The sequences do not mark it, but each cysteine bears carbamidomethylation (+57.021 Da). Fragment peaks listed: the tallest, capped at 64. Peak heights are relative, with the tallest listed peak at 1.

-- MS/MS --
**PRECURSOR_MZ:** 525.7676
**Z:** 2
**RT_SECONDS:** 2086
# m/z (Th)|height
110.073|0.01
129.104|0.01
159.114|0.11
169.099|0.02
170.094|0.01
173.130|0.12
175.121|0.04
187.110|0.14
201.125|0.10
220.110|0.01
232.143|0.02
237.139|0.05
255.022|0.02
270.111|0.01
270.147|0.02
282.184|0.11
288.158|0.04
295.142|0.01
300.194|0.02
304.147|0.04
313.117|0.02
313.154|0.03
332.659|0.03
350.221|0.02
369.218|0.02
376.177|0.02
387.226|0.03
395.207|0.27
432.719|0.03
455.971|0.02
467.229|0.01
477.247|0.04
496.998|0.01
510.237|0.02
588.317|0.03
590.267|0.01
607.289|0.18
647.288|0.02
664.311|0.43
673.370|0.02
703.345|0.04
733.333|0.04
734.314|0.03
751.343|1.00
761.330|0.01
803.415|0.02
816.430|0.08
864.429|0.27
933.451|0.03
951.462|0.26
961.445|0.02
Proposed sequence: VSISGPDGYR
Certainty: firm
Modifications: none
Calculated monoisotopic mass: 1049.5142 Da
Explained intensity: 87%
Bond coverage: 8 of 9
Protein: Fc receptor-like protein 2 (FCRL2, Q96LA5)
Organism: Homo sapiens
Observed mass: 1049.521 Da
Stretches of unproven order: G8-Y9
Peak identities:
a2: 159.114
b2-H2O: 169.099
internal SI-CO: 173.130
y1: 175.121
b2: 187.110
internal SI: 201.125
internal GPD: 270.111
internal SIS-H2O: 270.147
b3-H2O: 282.184
internal SIS: 288.158
y5-H2O^2: 295.142
b3: 300.194
y5^2: 304.147
y6^2: 332.659
b4-H2O: 369.218
y7^2: 376.177
b4: 387.226
y3: 395.207
y8^2: 432.719
y9-H2O^2: 467.229
y4: 510.237
y5-NH3: 590.267
y5: 607.289
y6-NH3: 647.288
y6: 664.311
y7-H2O: 733.333
y7-NH3: 734.314
y7: 751.343
y8: 864.429
y9-H2O: 933.451
y9: 951.462

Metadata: Taxon: Homo sapiens. Precursors were fragmented using HCD.